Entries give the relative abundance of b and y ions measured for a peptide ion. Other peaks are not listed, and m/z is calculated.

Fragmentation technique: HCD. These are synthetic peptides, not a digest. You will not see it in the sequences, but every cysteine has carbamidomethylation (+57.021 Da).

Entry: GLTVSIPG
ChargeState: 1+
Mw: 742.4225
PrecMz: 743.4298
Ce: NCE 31
mz: [171.113, 173.092, 272.160, 286.176, 371.229, 458.261, 472.277, 571.345]
h: [19, 100, 87, 19, 29, 41, 19, 19]
annotation: ["b2", "y2", "b3", "y3", "b4", "b5", "y5", "b6"]

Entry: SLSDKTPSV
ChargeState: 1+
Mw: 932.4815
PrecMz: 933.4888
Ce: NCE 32
mz: [201.123, 205.118, 288.155, 302.171, 531.277, 632.325, 646.341, 729.378, 733.373, 816.410]
h: [12, 3, 3, 13, 26, 100, 2, 1, 2, 2]
annotation: ["b2", "y2", "b3", "y3", "b5", "b6", "y6", "b7", "y7", "b8"]

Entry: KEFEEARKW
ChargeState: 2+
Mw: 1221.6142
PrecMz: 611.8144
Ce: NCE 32
mz: [205.097, 258.145, 333.192, 405.213, 409.711, 445.722, 483.246, 489.293, 509.769, 547.767, 560.330, 663.298, 689.373, 818.416, 890.437, 965.484, 1018.532, 1094.526]
h: [4, 9, 4, 5, 2, 2, 8, 3, 18, 5, 16, 3, 21, 27, 10, 100, 2, 71]
annotation: ["y1", "b2", "y2", "b3", "y6^2+", "b7^2+", "y7^2+", "y3", "b8^2+", "y8^2+", "y4", "b5", "y5", "y6", "b7", "y7", "b8", "y8"]

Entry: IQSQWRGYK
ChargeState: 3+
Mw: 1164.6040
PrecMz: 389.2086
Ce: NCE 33
mz: [147.113, 242.150, 262.153, 310.176, 355.193, 367.198, 400.214, 419.222, 462.738, 523.299, 526.767, 709.378, 837.437, 924.469]
h: [72, 11, 3, 14, 6, 21, 3, 9, 48, 33, 6, 100, 31, 31]
annotation: ["y1", "b2", "y4^2+", "y2", "y5^2+", "y3", "b6^2+", "y6^2+", "y7^2+", "y4", "y8^2+", "y5", "y6", "y7"]

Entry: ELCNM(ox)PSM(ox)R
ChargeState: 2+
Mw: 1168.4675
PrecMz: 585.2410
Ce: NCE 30
mz: [175.119, 243.134, 322.154, 327.141, 384.162, 403.165, 409.186, 464.178, 506.239, 520.720, 653.275, 664.243, 767.317, 927.348]
h: [7, 7, 5, 3, 2, 4, 7, 29, 100, 6, 17, 4, 31, 25]
annotation: ["y1", "b2", "y2", "y5^2+", "y6^2+", "b3", "y3", "y7^2+", "y4", "y8^2+", "y5", "b5", "y6", "y7"]

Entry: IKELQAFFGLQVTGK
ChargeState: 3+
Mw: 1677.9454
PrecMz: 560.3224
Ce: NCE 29
mz: [147.113, 204.134, 242.186, 266.658, 305.182, 306.689, 323.200, 342.208, 351.711, 371.229, 404.250, 415.742, 425.245, 484.313, 489.276, 498.779, 532.309, 598.327, 612.372, 645.393, 683.409, 702.414, 783.438, 830.477, 849.483, 977.545, 996.551, 1034.567, 1067.588, 1147.651]
h: [3, 10, 3, 2, 21, 2, 3, 5, 2, 4, 19, 4, 17, 2, 1, 2, 26, 4, 7, 18, 33, 100, 4, 33, 69, 3, 10, 8, 5, 2]
annotation: ["y1", "y2", "b2", "y5^2+", "y3", "b5^2+", "y6^2+", "b6^2+", "y7^2+", "b3", "y4", "b7^2+", "y8^2+", "b4", "b8^2+", "y9^2+", "y5", "y11^2+", "b5", "y6", "b6", "y7", "y14^2+", "b7", "y8", "b8", "y9", "b9", "y10", "b10"]

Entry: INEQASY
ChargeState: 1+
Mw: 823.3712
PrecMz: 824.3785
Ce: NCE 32
mz: [182.081, 228.134, 269.113, 340.150, 357.177, 468.209, 485.235, 556.273, 643.305]
h: [14, 100, 27, 25, 90, 29, 27, 29, 5]
annotation: ["y1", "b2", "y2", "y3", "b3", "y4", "b4", "b5", "b6"]

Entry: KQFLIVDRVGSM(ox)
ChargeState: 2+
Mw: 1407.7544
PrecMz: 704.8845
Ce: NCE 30
mz: [166.053, 253.085, 257.161, 310.107, 404.229, 409.175, 517.313, 565.276, 622.362, 630.397, 640.837, 680.303, 729.466, 779.372, 892.456, 1005.540, 1152.608, 1280.667]
h: [12, 7, 22, 9, 23, 9, 18, 20, 7, 31, 5, 32, 7, 83, 79, 53, 100, 29]
annotation: ["y1", "y2", "b2", "y3", "b3", "y4", "b4", "y5", "b11^2+", "b5", "y11^2+", "y6", "b6", "y7", "y8", "y9", "y10", "y11"]

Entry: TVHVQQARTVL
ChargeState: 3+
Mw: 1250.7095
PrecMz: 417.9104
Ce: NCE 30
mz: [132.102, 201.123, 283.158, 338.182, 437.251, 460.757, 488.319, 511.281, 526.304, 559.356, 560.815, 565.309, 575.838, 687.415, 693.368, 815.473, 914.542]
h: [100, 19, 15, 76, 26, 87, 23, 89, 24, 53, 21, 19, 9, 36, 6, 11, 10]
annotation: ["y1", "b2", "b5^2+", "b3", "b4", "b8^2+", "y4", "b9^2+", "y9^2+", "y5", "b10^2+", "b5", "y10^2+", "y6", "b6", "y7", "y8"]

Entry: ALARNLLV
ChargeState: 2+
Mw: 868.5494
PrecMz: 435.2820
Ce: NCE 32
mz: [118.086, 185.128, 231.170, 263.658, 320.200, 412.267, 526.310, 614.398, 639.394, 685.436, 752.478, 798.520]
h: [22, 8, 8, 3, 5, 6, 44, 3, 100, 34, 30, 3]
annotation: ["y1", "b2", "y2", "b5^2+", "b6^2+", "b4", "b5", "y5", "b6", "y6", "b7", "y7"]

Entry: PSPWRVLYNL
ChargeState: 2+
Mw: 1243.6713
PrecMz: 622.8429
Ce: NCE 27
mz: [132.102, 185.092, 246.145, 409.208, 418.742, 500.274, 522.292, 530.801, 557.296, 574.317, 621.361, 624.325, 723.394, 777.462, 836.478, 963.541, 999.541, 1060.594, 1113.584, 1147.626]
h: [6, 48, 21, 12, 7, 10, 10, 98, 20, 5, 1, 4, 6, 6, 27, 9, 28, 100, 7, 23]
annotation: ["y1", "b2", "y2", "y3", "b7^2+", "b8^2+", "y4", "y8^2+", "b9^2+", "y9^2+", "y5", "b5", "b6", "y6", "b7", "y7", "b8", "y8", "b9", "y9"]

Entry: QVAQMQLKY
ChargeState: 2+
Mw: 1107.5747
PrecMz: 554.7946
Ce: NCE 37
mz: [182.081, 228.134, 299.171, 310.176, 423.260, 427.230, 464.258, 551.319, 558.270, 682.359, 810.418, 881.455, 980.523]
h: [26, 21, 39, 100, 27, 6, 8, 13, 10, 26, 6, 23, 2]
annotation: ["y1", "b2", "b3", "y2", "y3", "b4", "b8^2+", "y4", "b5", "y5", "y6", "y7", "y8"]

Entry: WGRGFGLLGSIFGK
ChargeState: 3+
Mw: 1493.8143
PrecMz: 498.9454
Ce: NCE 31
mz: [147.113, 204.134, 331.164, 351.203, 361.216, 387.706, 400.209, 464.287, 551.319, 604.299, 608.340, 654.875, 661.320, 721.424, 774.405, 887.489]
h: [8, 21, 2, 43, 4, 3, 2, 8, 15, 2, 100, 14, 30, 29, 73, 2]
annotation: ["y1", "y2", "b6^2+", "y3", "y7^2+", "b7^2+", "b3", "y4", "y5", "b5", "y6", "y13^2+", "b6", "y7", "b7", "b8"]